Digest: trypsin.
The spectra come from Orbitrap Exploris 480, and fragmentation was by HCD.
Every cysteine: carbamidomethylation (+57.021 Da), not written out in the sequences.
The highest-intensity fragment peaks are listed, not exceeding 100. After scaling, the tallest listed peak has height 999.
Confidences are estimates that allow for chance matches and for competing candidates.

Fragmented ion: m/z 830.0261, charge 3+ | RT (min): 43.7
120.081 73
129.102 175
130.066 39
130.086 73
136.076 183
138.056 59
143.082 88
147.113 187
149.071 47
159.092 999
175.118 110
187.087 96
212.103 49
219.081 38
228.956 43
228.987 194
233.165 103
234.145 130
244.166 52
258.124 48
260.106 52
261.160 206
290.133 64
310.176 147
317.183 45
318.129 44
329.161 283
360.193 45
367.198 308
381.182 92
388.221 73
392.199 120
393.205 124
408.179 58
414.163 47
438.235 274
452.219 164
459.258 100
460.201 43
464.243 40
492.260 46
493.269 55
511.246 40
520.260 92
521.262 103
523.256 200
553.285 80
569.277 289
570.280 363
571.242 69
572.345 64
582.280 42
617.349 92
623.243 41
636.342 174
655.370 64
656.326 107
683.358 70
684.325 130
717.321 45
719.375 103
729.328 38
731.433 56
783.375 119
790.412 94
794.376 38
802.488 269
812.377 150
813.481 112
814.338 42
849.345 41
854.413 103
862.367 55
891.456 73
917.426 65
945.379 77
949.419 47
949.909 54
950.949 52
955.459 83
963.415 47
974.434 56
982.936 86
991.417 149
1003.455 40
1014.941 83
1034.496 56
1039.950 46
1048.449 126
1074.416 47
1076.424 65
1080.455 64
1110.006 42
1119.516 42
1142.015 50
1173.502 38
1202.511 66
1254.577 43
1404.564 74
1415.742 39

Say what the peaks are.
147.113 (y1), 234.145 (y2), 381.182 (y3), 452.219 (y4), 523.256 (y5), 636.342 (y6), 783.375 (y7), 854.413 (y8), 955.459 (y9), 949.419 (y17^2+), 1014.941 (y18^2+), 1080.455 (y19^2+), 1173.502 (y20^2+), 143.082 (b2), 329.161 (b3), 460.201 (b4), 862.367 (b7), 991.417 (b8), 1202.511 (b10), 1404.564 (b12), 129.102 (y1-18), 130.086 (y1-17), 317.183 (y3-64), 388.221 (y4-64), 459.258 (y5-64), 572.345 (y6-64), 719.375 (y7-64), 790.412 (y8-64), 917.426 (y17-64^2+), 982.936 (y18-64^2+), 963.415 (a8), 414.163 (internal PNSD), 159.092 (imm(W))

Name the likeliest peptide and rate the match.
- AAWMMDREPNSDETAM[Oxidation]LAAM[Oxidation]SK [very strong, 99%]

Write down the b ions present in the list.
b2, b3, b4, b7, b8, b10 and b12.

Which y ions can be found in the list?
y1, y2, y3, y4, y5, y6, y7, y8, y9, y17, y18, y19 and y20.

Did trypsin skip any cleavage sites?
Cleavage was missed after R7, for a total of 1.